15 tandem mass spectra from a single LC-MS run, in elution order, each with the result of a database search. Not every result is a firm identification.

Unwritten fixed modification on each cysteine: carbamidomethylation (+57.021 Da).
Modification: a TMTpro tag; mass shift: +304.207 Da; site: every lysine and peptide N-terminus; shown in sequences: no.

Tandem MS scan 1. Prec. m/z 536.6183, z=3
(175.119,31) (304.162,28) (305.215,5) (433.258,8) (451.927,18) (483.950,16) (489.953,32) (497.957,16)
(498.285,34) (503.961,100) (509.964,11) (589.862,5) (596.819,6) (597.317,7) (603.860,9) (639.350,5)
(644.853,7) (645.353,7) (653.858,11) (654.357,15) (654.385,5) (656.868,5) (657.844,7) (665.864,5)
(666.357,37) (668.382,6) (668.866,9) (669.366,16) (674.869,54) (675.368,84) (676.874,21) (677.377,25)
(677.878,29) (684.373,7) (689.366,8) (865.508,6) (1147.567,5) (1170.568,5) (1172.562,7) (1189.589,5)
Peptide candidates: {"S[Phospho]RDKEER": "very strong, 99%"}
Calculated mass: 1606.8325 Da
Cleavages seen: 3 of 6
Protein match: U1 small nuclear ribonucleoprotein 70 kDa (SNRNP70, P08621)
Organism: Homo sapiens
Labelled peaks: 175.12 y1; 304.16 y2; 865.51 y4; 433.26 y4^2; 645.35 b3-98; 603.86 b5-98^2; 668.38 b6-98^2; 503.96 p-98^3; 677.38 internal-DKE; 305.22 cleaved tag

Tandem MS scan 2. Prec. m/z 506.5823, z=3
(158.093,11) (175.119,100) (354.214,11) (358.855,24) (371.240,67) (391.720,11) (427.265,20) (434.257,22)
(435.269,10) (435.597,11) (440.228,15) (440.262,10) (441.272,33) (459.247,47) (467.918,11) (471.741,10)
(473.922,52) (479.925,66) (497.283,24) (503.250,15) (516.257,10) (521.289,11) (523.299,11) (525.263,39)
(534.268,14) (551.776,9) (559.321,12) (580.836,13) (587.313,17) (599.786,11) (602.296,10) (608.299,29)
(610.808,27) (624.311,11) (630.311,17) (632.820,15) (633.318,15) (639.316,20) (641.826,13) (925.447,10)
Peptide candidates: {"ESSRDTS[Phospho]PVR": "strong, 95%"}
Calculated mass: 1516.7207 Da
Cleavages seen: 5 of 9
Protein match: CLIP-associating protein 2 (CLASP2, O75122)
Organism: Homo sapiens
Labelled peaks: 175.12 y1; 371.24 y3; 434.26 b1; 521.29 b2; 440.23 b5^2; 158.09 y1-17; 354.21 y3-17; 440.26 y4-98; 525.26 b7-98^2; 473.92 p-98^3

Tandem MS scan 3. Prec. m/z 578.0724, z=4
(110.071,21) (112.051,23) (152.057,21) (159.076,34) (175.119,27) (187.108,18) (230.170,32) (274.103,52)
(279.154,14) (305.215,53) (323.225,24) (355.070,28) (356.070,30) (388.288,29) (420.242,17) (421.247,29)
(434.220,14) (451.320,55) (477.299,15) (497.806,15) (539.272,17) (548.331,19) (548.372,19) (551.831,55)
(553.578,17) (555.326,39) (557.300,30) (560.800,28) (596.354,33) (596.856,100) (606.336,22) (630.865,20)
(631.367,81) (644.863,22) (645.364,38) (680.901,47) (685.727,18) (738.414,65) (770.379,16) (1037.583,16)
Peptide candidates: {"ESKSS[Phospho]PRPTAEK": "strong, 85%"}
Calculated mass: 2308.2610 Da
Cleavages seen: 3 of 11
Protein match: AF4/FMR2 family member 4 (AFF4, Q9UHB7)
Organism: Homo sapiens
Labelled peaks: 451.32 y1; 551.83 y7^2; 477.30 b3^2; 555.33 b5-98^2; 553.58 p-98^4; 305.22 cleaved tag

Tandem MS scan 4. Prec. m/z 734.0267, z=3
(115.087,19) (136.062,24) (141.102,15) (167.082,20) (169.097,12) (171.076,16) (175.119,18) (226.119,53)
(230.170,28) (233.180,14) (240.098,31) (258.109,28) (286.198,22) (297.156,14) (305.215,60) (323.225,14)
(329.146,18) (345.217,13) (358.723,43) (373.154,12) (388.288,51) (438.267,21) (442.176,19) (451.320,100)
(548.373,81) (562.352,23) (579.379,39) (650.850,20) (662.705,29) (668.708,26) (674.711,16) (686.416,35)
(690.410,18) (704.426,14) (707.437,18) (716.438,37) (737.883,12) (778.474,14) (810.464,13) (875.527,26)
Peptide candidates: {"VRSS[Phospho]PSGNTQSS[Phospho]PK": "moderate, 70%", "VRSS[Phospho]PSGNTQS[Phospho]SPK": "very weak, 10%", "VRS[Phospho]SPSGNTQSS[Phospho]PK": "very weak, 5%"}
These differ only in where the modification sits.
Protein match: B-cell CLL/lymphoma 9 protein (BCL9, O00512)
Organism: Homo sapiens
Labelled peaks for the first candidate: 451.32 y1; 548.37 y2; 704.43 y4-98; 716.44 b4-98; 358.72 b4-98^2; 650.85 b10-98^2; 305.22 cleaved tag

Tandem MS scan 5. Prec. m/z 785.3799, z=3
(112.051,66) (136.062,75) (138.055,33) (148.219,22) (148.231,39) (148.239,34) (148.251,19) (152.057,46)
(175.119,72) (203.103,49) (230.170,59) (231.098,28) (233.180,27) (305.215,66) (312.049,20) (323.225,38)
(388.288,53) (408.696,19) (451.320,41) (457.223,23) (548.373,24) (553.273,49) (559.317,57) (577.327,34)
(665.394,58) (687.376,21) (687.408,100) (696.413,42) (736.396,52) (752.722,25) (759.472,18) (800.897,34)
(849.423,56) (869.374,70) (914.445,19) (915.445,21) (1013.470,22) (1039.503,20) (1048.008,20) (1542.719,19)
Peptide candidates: {"GQS[Phospho]PPSKDGSGDYQSR": "strong, 90%"}
Calculated mass: 2353.1197 Da
Cleavages seen: 5 of 15
Protein match: Misshapen-like kinase 1 (MINK1, Q8N4C8)
Organism: Homo sapiens
Labelled peaks: 175.12 y1; 553.27 y4; 869.37 y8; 800.90 y12^2; 849.42 y13^2; 559.32 b3-98; 752.72 p-98^3; 305.22 cleaved tag

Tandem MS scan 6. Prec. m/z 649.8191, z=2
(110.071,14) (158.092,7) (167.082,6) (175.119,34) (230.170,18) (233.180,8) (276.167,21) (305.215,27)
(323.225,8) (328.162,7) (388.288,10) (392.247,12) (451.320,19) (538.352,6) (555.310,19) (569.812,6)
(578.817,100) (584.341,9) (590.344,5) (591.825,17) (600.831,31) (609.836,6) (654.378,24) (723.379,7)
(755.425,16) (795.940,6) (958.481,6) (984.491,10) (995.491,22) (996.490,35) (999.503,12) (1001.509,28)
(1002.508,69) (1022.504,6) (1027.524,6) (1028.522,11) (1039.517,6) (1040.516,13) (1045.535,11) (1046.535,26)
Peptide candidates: {"SYVTTS[Phospho]TR": "moderate, 80%", "SYVTT[Phospho]STR": "very weak, 15%"}
These differ only in where the modification sits.
Protein match: Vimentin (VIM, P08670)
Organism: Homo sapiens
Labelled peaks for the first candidate: 175.12 y1; 276.17 y2; 392.25 b1; 555.31 b2; 654.38 b3; 755.43 b4; 158.09 y1-17; 600.83 p-98^2; 305.22 cleaved tag

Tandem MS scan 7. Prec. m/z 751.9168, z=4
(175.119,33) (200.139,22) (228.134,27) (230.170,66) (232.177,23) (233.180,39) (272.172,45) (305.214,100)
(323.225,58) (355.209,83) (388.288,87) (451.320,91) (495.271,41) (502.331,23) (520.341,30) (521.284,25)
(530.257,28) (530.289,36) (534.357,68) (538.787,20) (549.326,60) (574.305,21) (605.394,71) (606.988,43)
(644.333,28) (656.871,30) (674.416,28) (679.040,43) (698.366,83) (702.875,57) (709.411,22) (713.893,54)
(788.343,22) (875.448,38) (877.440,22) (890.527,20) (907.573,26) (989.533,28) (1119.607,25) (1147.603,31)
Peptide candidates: {"KSTGDSQNLGSSS[Phospho]PSKK": "weak, 50%", "KSTGDSQNLGS[Phospho]SSPSKK": "very weak, 20%", "KSTGDSQNLGSS[Phospho]SPSKK": "very weak, 15%"}
These differ only in where the modification sits.
Protein match: Growth arrest-specific protein 7 (GAS7, O60861)
Organism: Homo sapiens
Labelled peaks for the first candidate: 451.32 y1; 534.36 y4^2; 549.33 b5^2; 656.87 b7^2; 713.89 b8^2; 305.21 cleaved tag

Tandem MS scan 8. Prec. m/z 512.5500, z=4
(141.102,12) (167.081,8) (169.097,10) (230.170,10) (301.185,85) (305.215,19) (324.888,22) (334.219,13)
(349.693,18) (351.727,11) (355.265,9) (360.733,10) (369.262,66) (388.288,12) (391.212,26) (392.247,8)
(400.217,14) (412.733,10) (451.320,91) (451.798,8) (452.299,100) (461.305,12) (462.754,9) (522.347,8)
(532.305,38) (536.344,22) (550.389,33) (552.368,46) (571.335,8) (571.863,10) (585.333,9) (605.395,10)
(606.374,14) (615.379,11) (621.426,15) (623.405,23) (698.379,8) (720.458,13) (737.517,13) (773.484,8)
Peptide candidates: {"KPS[Phospho]PAASPATK": "very strong, 99%"}
Calculated mass: 2046.1696 Da
Cleavages seen: 6 of 10
Protein match: MICAL-like protein 1 (MICALL1, Q8N3F8)
Organism: Homo sapiens
Labelled peaks: 451.32 y1; 552.37 y2; 623.41 y3; 720.46 y4; 360.73 y4^2; 737.52 b1; 369.26 b1^2; 585.33 b5^2; 605.40 y3-18; 606.37 y3-17; 351.73 y4-18^2; 452.30 b3-98^2; 536.34 b5-98^2; 571.86 b6-98^2; 615.38 b7-98^2; 141.10 internal-PA-28; 169.10 internal-PA; 305.22 cleaved tag

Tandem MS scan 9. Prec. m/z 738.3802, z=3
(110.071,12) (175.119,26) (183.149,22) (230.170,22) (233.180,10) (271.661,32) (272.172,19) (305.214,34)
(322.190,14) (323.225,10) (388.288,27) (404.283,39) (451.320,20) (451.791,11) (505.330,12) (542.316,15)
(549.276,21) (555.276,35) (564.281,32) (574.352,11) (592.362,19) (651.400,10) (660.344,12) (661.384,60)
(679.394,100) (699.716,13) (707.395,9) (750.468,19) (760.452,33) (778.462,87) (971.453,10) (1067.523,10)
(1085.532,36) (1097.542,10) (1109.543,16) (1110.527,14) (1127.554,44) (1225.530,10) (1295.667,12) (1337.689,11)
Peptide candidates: {"VTSSVPLPSGSTSS[Phospho]PGRGR": "moderate, 70%", "VTSSVPLPSGSTS[Phospho]SPGRGR": "very weak, 5%", "VTSSVPLPSGS[Phospho]TSSPGRGR": "very weak, 5%"}
These differ only in where the modification sits.
Labelled peaks for the first candidate: 175.12 y1; 542.32 y5; 271.66 y5^2; 1225.53 y12; 404.28 b1; 505.33 b2; 592.36 b3; 679.39 b4; 778.46 b5; 1127.55 y12-98; 564.28 y12-98^2; 1337.69 y14-98; 574.35 b3-18; 661.38 b4-18; 760.45 b5-18; 651.40 a4; 750.47 a5; 305.21 cleaved tag

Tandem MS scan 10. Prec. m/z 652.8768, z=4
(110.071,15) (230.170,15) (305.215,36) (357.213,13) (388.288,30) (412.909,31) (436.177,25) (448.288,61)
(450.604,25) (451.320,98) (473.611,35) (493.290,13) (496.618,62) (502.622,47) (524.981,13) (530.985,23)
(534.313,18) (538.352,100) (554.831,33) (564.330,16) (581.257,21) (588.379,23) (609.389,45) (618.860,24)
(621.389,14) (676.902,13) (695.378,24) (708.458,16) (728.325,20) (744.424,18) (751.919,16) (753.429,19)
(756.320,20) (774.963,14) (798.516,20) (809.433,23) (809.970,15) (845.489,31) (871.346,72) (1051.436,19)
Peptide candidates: {"GGVRPVTHQLSS[Phospho]LALVASK": "weak, 50%", "GGVRPVTHQLS[Phospho]SLALVASK": "weak, 50%"}
These differ only in where the modification sits.
Protein match: GEM-interacting protein (GMIP, Q9P107)
Organism: Homo sapiens
Labelled peaks for the first candidate: 451.32 y1; 538.35 y2; 609.39 y3; 708.46 y4; 554.83 b8^2; 618.86 b9^2; 412.91 b9^3; 450.60 b10^3; 753.43 b12-98^2; 809.97 b13-98^2; 845.49 b14-98^2; 110.07 Imm-H; 305.22 cleaved tag

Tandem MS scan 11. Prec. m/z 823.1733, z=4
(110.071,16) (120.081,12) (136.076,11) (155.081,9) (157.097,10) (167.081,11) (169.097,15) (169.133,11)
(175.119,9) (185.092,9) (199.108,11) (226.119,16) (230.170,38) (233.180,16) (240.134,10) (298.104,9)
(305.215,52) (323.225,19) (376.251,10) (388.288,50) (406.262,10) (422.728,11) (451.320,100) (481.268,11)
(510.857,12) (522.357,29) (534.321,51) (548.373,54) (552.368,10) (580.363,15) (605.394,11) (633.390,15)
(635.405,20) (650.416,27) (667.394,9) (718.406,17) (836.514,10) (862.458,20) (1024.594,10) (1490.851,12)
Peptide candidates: {"TQPSSGVDS[Phospho]AVGTLPATSPQSTSVQAK": "weak, 45%", "TQPSSGVDSAVGTLPATS[Phospho]PQSTSVQAK": "very weak, 30%", "TQPSSGVDSAVGT[Phospho]LPATSPQSTSVQAK": "very weak, 5%"}
These differ only in where the modification sits.
Labelled peaks for the first candidate: 451.32 y1; 522.36 y2; 650.42 y3; 836.51 y5; 1024.59 y7; 406.26 b1; 534.32 b2; 718.41 b4; 862.46 b6; 633.39 y3-17; 305.22 cleaved tag

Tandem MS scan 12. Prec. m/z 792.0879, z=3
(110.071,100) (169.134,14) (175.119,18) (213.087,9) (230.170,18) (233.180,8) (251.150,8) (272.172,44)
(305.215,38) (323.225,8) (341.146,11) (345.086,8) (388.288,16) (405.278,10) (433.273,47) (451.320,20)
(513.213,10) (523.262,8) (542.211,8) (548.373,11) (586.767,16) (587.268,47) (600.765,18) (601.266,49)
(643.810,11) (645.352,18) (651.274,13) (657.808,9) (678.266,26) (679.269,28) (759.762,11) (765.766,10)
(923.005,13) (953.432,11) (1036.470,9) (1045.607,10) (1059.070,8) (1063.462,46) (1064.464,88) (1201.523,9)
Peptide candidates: {"QPDISCILGTGGKS[Phospho]PR": "strong, 85%"}
Calculated mass: 2373.2373 Da
Cleavages seen: 4 of 15
Protein match: Nuclear pore complex protein Nup107 (NUP107, P57740)
Organism: Homo sapiens
Labelled peaks: 175.12 y1; 272.17 y2; 433.27 b1; 645.35 b3; 1045.61 y8-98; 405.28 a1; 305.22 cleaved tag

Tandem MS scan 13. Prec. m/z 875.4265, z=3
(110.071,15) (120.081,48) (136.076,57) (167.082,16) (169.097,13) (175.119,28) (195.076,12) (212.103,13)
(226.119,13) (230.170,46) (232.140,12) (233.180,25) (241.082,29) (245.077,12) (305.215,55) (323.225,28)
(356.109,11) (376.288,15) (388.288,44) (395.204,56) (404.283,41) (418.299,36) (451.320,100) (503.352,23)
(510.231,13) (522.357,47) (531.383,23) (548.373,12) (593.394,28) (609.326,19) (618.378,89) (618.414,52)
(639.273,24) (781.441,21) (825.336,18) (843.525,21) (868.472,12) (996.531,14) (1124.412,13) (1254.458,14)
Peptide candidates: {"LLSPQM[Oxidation]SGEEEDS[Phospho]DLAAK": "weak, 60%", "LLSPQM[Oxidation]S[Phospho]GEEEDSDLAAK": "very weak, 30%"}
These differ only in where the modification sits.
Protein match: Huntingtin (HTT, P42858)
Organism: Homo sapiens
Labelled peaks for the first candidate: 451.32 y1; 522.36 y2; 593.39 y3; 418.30 b1; 531.38 b2; 618.41 b3; 843.53 b5; 305.22 cleaved tag

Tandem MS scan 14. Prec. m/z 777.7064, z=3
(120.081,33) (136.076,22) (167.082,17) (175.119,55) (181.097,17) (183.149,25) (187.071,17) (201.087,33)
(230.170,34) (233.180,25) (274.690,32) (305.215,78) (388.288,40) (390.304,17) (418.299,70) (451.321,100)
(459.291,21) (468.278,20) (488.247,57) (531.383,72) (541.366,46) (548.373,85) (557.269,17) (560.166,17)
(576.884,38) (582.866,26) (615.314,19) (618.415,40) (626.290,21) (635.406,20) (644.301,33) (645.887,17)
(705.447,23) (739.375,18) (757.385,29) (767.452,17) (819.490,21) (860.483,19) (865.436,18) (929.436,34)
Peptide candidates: {"LLSSNEDDANILSS[Phospho]PTDR": "strong, 95%"}
Calculated mass: 2330.0964 Da
Cleavages seen: 7 of 17
Protein match: Mediator of RNA polymerase II transcription subunit 24 (MED24, O75448)
Organism: Homo sapiens
Labelled peaks: 175.12 y1; 488.25 y4; 418.30 b1; 531.38 b2; 618.42 b3; 705.45 b4; 819.49 b5; 557.27 y5-98; 644.30 y6-98; 757.39 y7-98; 390.30 a1; 305.22 cleaved tag

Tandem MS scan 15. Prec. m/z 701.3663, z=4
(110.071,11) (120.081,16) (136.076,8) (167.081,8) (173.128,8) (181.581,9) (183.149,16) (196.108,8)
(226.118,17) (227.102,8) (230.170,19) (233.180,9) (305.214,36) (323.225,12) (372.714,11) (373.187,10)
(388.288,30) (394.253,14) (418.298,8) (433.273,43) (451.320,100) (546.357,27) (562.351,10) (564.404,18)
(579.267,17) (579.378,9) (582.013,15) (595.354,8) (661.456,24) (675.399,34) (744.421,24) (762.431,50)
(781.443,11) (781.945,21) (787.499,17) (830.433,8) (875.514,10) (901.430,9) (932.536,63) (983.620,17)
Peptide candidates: {"QLESIGIPQFHS[Phospho]PVGS[Phospho]PLK": "very strong, 99%"}
Calculated mass: 2801.4415 Da
Cleavages seen: 9 of 18
Protein match: Mitogen-activated protein kinase 6 (MAPK6, Q16659)
Organism: Homo sapiens
Labelled peaks: 451.32 y1; 564.40 y2; 661.46 y3; 433.27 b1; 546.36 b2; 675.40 b3; 762.43 b4; 875.51 b5; 932.54 b6; 787.50 y5-98; 394.25 y5-98^2; 983.62 y7-98; 830.43 y12-98^2; 744.42 b4-18; 226.12 internal-PQ; 373.19 internal-PQF; 110.07 Imm-H; 120.08 Imm-F; 305.21 cleaved tag

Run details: This sample is of Homo sapiens origin. Digestion enzyme: trypsin. The measurements used Orbitrap Fusion Lumos as the mass spectrometer and HCD for fragmentation.